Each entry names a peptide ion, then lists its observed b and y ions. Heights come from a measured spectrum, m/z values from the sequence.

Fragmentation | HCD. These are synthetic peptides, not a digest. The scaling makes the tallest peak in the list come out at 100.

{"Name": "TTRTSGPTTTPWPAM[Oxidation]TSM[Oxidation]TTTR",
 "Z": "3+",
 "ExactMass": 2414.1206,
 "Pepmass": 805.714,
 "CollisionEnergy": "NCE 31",
 "mz_array": [175.119, 401.706, 452.230, 516.228, 547.283, 551.280, 564.755, 604.305, 644.320, 657.794, 692.846, 706.321, 712.329, 756.845, 802.405, 813.377, 903.453, 1004.501, 1031.450, 1101.553, 1128.502, 1287.633, 1411.634, 1512.682],
 "intensity_array": [14.1, 7.6, 5.9, 6.0, 6.3, 9.4, 100.0, 13.8, 12.1, 10.3, 9.1, 26.5, 14.0, 8.4, 21.2, 21.6, 16.6, 76.5, 18.8, 6.1, 87.2, 42.9, 13.6, 5.3],
 "annotation": ["y(1)", "b(8)++", "b(9)++", "y(9)++", "b(5)", "b(11)++", "y(10)++", "b(6)", "b(12)++", "y(11)++", "b(13)++", "y(12)++", "y(6)", "y(13)++", "b(8)", "y(7)", "b(9)", "b(10)", "y(9)", "b(11)", "y(10)", "b(12)", "y(12)", "y(13)"]}

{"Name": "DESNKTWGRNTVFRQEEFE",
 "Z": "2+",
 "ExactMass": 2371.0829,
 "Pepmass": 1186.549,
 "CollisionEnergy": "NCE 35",
 "mz_array": [148.060, 245.077, 295.129, 332.109, 446.152, 574.247, 645.297, 675.294, 837.374, 846.416, 984.442, 1083.510],
 "intensity_array": [18.2, 100.0, 36.1, 44.3, 6.8, 10.9, 6.8, 39.1, 18.0, 15.7, 22.3, 14.6],
 "annotation": ["y(1)", "b(2)", "y(2)", "b(3)", "b(4)", "b(5)", "b(11)++", "b(6)", "y(6)", "b(14)++", "y(7)", "y(8)"]}

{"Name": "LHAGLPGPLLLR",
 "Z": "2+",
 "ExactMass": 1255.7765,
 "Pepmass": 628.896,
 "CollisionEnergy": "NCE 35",
 "mz_array": [175.119, 251.150, 288.203, 322.187, 379.209, 492.293, 572.353, 668.445, 765.498, 878.582, 935.604, 1006.641],
 "intensity_array": [18.8, 100.0, 5.7, 30.9, 35.2, 20.1, 20.0, 3.5, 84.0, 4.4, 29.1, 61.6],
 "annotation": ["y(1)", "b(2)", "y(2)", "b(3)", "b(4)", "b(5)", "y(11)++", "y(6)", "y(7)", "y(8)", "y(9)", "y(10)"]}

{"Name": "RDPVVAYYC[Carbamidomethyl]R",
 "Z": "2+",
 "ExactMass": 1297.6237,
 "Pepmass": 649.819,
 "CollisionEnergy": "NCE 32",
 "mz_array": [175.119, 272.135, 319.685, 335.150, 468.257, 498.213, 514.255, 567.325, 638.362, 661.276, 732.313, 801.425, 831.382, 930.450, 964.489, 1027.503, 1124.519, 1142.530],
 "intensity_array": [19.2, 91.7, 2.0, 1.1, 3.8, 2.7, 2.1, 8.3, 12.1, 5.7, 10.1, 15.2, 11.1, 1.7, 9.9, 100.0, 6.8, 14.6],
 "annotation": ["y(1)", "b(2)", "b(6)++", "y(2)", "b(4)", "y(3)", "y(8)++", "b(5)", "b(6)", "y(4)", "y(5)", "b(7)", "y(6)", "y(7)", "b(8)", "y(8)", "b(9)", "y(9)"]}

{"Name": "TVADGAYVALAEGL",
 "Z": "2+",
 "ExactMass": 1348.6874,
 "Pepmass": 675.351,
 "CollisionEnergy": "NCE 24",
 "mz_array": [132.102, 189.123, 201.123, 272.160, 318.166, 387.187, 389.203, 502.287, 515.246, 573.324, 672.393, 678.309, 777.378, 835.456, 848.415, 961.499, 1032.536, 1161.579, 1218.600],
 "intensity_array": [43.0, 100.0, 49.9, 8.6, 43.8, 4.8, 45.3, 27.8, 14.6, 43.0, 13.7, 17.2, 28.2, 6.1, 45.1, 45.3, 23.4, 9.9, 12.3],
 "annotation": ["y(1)", "y(2)", "b(2)", "b(3)", "y(3)", "b(4)", "y(4)", "y(5)", "b(6)", "y(6)", "y(7)", "b(7)", "b(8)", "y(8)", "b(9)", "b(10)", "b(11)", "b(12)", "b(13)"]}

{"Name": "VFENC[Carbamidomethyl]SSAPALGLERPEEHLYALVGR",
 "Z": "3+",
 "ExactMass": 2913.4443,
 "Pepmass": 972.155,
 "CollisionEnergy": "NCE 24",
 "mz_array": [247.144, 376.187, 490.230, 650.260, 720.391, 784.913, 869.965, 895.361, 1010.552, 1046.071, 1089.587, 1133.103, 1213.118, 1270.140, 1334.661],
 "intensity_array": [30.0, 14.3, 12.6, 8.9, 6.9, 6.5, 22.8, 5.4, 100.0, 22.7, 31.3, 31.2, 16.4, 18.2, 10.3],
 "annotation": ["b(2)", "b(3)", "b(4)", "b(5)", "y(12)++", "y(13)++", "y(15)++", "b(8)", "y(18)++", "y(19)++", "y(20)++", "y(21)++", "y(22)++", "y(23)++", "y(24)++"]}

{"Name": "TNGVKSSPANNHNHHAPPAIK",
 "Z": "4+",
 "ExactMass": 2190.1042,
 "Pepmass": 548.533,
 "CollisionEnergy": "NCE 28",
 "mz_array": [147.113, 216.098, 260.197, 263.173, 273.119, 367.221, 372.188, 386.203, 412.551, 428.287, 435.751, 450.566, 478.743, 492.772, 506.596, 525.340, 532.586, 535.606, 535.765, 556.265, 561.302, 564.617, 588.616, 596.377, 607.315, 618.323, 640.338, 644.646, 659.345, 661.316, 674.347, 675.345, 682.340, 697.359, 710.863, 729.845, 733.436, 759.390, 798.375, 802.906, 833.893, 842.437, 846.422, 910.469, 966.465, 1070.522],
 "intensity_array": [36.2, 29.9, 6.7, 14.5, 13.3, 43.9, 7.1, 7.3, 3.9, 10.4, 5.8, 11.4, 4.2, 5.9, 27.7, 97.8, 33.4, 8.9, 17.4, 50.6, 14.8, 12.5, 9.2, 34.2, 24.2, 17.9, 7.4, 30.9, 100.0, 13.5, 17.8, 44.8, 15.1, 40.2, 17.4, 53.7, 6.9, 28.4, 8.4, 10.7, 36.9, 6.2, 20.1, 7.5, 9.8, 6.5],
 "annotation": ["y(1)", "b(2)", "y(2)", "y(5)++", "b(3)", "y(7)++", "b(4)", "b(8)++", "y(11)+++", "y(4)", "y(8)++", "y(12)+++", "b(10)++", "y(9)++", "y(14)+++", "y(5)", "b(15)+++", "y(15)+++", "b(11)++", "b(16)+++", "y(10)++", "y(16)+++", "b(17)+++", "y(6)", "y(17)+++", "y(11)++", "y(18)+++", "b(19)+++", "y(19)+++", "b(13)++", "b(7)", "y(12)++", "b(20)+++", "y(20)+++", "y(13)++", "b(14)++", "y(7)", "y(14)++", "b(15)++", "y(15)++", "b(16)++", "b(9)", "y(16)++", "y(17)++", "b(19)++", "b(11)"]}

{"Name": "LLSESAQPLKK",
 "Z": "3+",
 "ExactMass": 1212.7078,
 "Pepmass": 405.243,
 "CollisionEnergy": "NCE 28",
 "mz_array": [147.113, 227.175, 243.176, 275.208, 314.207, 342.724, 386.240, 388.292, 443.250, 450.761, 485.345, 494.277, 530.282, 550.819, 601.319, 613.403, 684.440, 771.472, 900.515, 987.547],
 "intensity_array": [14.1, 23.5, 7.7, 17.7, 1.4, 1.2, 23.4, 4.6, 1.2, 10.7, 87.7, 100.0, 2.6, 31.7, 2.2, 7.6, 18.3, 81.7, 11.3, 9.1],
 "annotation": ["y(1)", "b(2)", "y(4)++", "y(2)", "b(3)", "y(6)++", "y(7)++", "y(3)", "b(4)", "y(8)++", "y(4)", "y(9)++", "b(5)", "y(10)++", "b(6)", "y(5)", "y(6)", "y(7)", "y(8)", "y(9)"]}

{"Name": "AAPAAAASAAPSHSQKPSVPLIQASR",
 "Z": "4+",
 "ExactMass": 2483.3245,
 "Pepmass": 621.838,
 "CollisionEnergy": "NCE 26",
 "mz_array": [143.081, 175.119, 240.134, 262.151, 287.669, 311.171, 382.208, 392.737, 442.272, 453.246, 461.247, 473.244, 505.595, 516.627, 524.283, 534.314, 537.770, 567.629, 574.331, 577.988, 599.980, 601.667, 611.315, 625.346, 637.674, 645.315, 654.357, 675.369, 678.036, 682.352, 687.415, 701.715, 705.907, 709.363, 725.394, 749.073, 753.389, 774.436, 784.468, 850.939, 866.479, 901.997, 937.516, 981.032, 1016.550, 1052.069, 1067.621],
 "intensity_array": [10.8, 10.0, 45.5, 3.3, 2.8, 34.4, 30.6, 100.0, 4.6, 25.2, 22.9, 2.5, 2.4, 4.0, 17.6, 12.1, 3.0, 17.9, 25.5, 33.9, 7.6, 5.8, 18.2, 9.6, 3.8, 3.4, 17.6, 5.1, 16.3, 16.7, 9.6, 20.0, 5.4, 7.9, 25.7, 21.0, 13.6, 7.5, 85.6, 10.7, 56.7, 11.5, 13.3, 17.0, 11.0, 5.3, 15.4],
 "annotation": ["b(2)", "y(1)", "b(3)", "y(2)", "y(5)++", "b(4)", "b(5)", "y(7)++", "y(8)++", "b(6)", "y(4)", "b(16)+++", "b(17)+++", "y(14)+++", "b(7)", "y(10)++", "b(13)++", "b(19)+++", "y(5)", "y(16)+++", "b(20)+++", "y(17)+++", "b(8)", "y(18)+++", "b(21)+++", "b(15)++", "y(19)+++", "b(22)+++", "y(20)+++", "b(9)", "y(6)", "y(21)+++", "y(13)++", "b(16)++", "y(22)+++", "y(23)+++", "b(10)", "y(14)++", "y(7)", "b(19)++", "y(16)++", "y(17)++", "y(18)++", "y(19)++", "y(20)++", "y(21)++", "y(10)"]}